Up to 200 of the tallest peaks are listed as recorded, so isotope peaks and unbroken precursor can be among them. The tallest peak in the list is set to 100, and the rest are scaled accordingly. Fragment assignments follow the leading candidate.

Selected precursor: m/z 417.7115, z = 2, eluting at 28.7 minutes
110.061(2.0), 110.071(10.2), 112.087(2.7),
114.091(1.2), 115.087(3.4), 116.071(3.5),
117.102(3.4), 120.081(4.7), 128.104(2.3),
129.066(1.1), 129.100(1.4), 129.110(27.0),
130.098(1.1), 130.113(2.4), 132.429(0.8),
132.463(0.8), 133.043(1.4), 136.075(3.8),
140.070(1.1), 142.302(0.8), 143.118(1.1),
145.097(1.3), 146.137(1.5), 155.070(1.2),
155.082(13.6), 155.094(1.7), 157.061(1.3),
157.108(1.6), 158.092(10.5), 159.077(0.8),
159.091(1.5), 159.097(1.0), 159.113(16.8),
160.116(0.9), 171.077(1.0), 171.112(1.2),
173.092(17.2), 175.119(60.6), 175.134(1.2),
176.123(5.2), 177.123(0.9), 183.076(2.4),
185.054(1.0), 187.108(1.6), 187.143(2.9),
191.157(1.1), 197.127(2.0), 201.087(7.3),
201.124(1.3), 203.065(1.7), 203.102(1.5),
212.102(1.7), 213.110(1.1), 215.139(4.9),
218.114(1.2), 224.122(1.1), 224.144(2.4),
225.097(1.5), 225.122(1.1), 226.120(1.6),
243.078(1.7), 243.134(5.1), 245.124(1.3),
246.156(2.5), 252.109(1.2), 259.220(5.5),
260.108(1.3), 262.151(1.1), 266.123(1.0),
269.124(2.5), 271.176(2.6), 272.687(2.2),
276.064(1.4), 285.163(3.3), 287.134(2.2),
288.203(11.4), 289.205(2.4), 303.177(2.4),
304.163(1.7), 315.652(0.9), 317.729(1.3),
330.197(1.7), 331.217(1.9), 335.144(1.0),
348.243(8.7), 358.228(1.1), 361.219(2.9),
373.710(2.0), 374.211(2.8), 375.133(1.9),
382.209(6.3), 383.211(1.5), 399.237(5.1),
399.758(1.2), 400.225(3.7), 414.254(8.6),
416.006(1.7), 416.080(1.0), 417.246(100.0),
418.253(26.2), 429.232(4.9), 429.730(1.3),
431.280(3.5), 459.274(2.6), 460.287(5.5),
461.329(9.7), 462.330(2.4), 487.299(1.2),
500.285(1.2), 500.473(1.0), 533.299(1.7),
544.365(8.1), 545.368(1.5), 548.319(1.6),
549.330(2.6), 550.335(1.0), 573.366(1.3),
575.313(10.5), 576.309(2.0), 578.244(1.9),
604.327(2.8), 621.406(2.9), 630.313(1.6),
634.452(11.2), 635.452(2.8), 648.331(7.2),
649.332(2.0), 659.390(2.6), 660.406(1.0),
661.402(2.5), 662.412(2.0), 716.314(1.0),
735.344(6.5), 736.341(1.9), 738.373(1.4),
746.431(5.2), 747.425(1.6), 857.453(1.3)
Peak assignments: [(175.119, "y1"), (262.151, "y2"), (361.219, "y3"), (460.287, "y4"), (575.313, "y5"), (735.344, "y6"), (260.108, "b2"), (375.133, "b3"), (157.108, "y1-H2O"), (158.092, "y1-NH3"), (245.124, "y2-NH3"), (112.087, "imm R-NH3"), (133.043, "imm C(cam)"), (159.097, "y1-NH3 M+1"), (176.123, "y1 M+1"), (736.341, "y6 M+1")]
Peptide call: VC(cam)DVVSR
Match confidence: 99%
Mods: carbamidomethylation on C2
Molecular formula: C33H59N11O12S
Mass error: +2.3 ppm
Matched intensity: 19%
Bonds covered: 6 of 6
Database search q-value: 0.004
Protein's organism: Homo sapiens
Neutral mass: 833.408 Da
Termini: one end was not made by the enzyme
Order not fixed by the main ion series: none

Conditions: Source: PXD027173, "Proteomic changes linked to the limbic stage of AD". The sample derives from Homo sapiens. Sample conditions: material: brain tissue, entorhinal cortex; clinical group: Alzheimer's disease (Braak stage III-IV); extract: NAS-d3 chemical acetylation, unenriched peptides (global proteome and acetylome). The proteins underwent trypsin digestion. Tandem mass spectra were obtained on Q Exactive HF by means of HCD fragmentation.